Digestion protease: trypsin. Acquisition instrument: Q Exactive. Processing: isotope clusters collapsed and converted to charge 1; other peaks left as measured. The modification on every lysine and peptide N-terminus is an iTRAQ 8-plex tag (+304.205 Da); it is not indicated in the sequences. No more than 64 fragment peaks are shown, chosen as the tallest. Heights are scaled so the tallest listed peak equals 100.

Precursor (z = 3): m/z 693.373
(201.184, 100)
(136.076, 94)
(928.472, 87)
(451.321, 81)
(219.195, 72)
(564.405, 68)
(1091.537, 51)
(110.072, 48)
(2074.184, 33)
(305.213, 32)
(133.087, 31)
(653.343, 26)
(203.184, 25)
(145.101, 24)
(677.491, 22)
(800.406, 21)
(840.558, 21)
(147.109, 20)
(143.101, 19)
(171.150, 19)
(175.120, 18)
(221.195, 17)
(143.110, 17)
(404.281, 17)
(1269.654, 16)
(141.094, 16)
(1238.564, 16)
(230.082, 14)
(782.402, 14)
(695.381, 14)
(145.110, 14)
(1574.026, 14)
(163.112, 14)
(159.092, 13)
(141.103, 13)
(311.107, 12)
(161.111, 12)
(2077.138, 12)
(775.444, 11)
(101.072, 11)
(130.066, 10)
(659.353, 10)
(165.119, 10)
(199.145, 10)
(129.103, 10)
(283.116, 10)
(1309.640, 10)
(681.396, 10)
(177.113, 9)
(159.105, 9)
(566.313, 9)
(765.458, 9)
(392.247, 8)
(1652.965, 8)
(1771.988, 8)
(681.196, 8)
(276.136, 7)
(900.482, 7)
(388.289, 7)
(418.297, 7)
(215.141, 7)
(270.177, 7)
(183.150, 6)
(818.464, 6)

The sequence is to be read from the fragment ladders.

Neutral mass 2077.097 Da (precursor m/z 693.373, 3+).

Starting from water plus a proton (19.018), the y series reads from the C-terminus:
y1 451.321: +432.303 = K(+304.21)
y2 564.405: +113.084 = L/I
y3 677.491: +113.086 = L/I
y4 840.558: +163.067 = Y
Step from the final y ion to the whole peptide (MH+): 1237.55 = a gap (residues unknown)

From the N-terminus, the b series, with one proton (1.007) as its origin:
b1 392.247: +391.240 = S with the terminal +304.21
b3 566.313: +174.066 = a gap, perhaps A + C, or S + S
b4 653.343: +87.030 = S
b5 800.406: +147.063 = F
b6 928.472: +128.066 = Q
b7 1091.537: +163.065 = Y
b8 1238.564: +147.027 = M(+15.99)

From these steps alone: S[174.066 Da]SFQYM[+15.9949]YLLK. I and L are not distinguished.

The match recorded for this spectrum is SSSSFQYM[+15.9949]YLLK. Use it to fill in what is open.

174.066 Da is SS, whose residues add up to 174.064.
Whole peptide: calculated 2077.102 Da, measured 2077.097.

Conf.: 0.99
Peaks accounted for: 101.072 [imm. Q], 136.076 [imm. Y], 305.213 [intact tag], 392.247 [b1], 451.321 [y1], 564.405 [y2], 566.313 [b3], 653.343 [b4], 677.491 [y3], 782.402 [b5-18], 800.406 [b5], 840.558 [y4], 900.482 [a6], 928.472 [b6], 1091.537 [b7], 1238.564 [b8]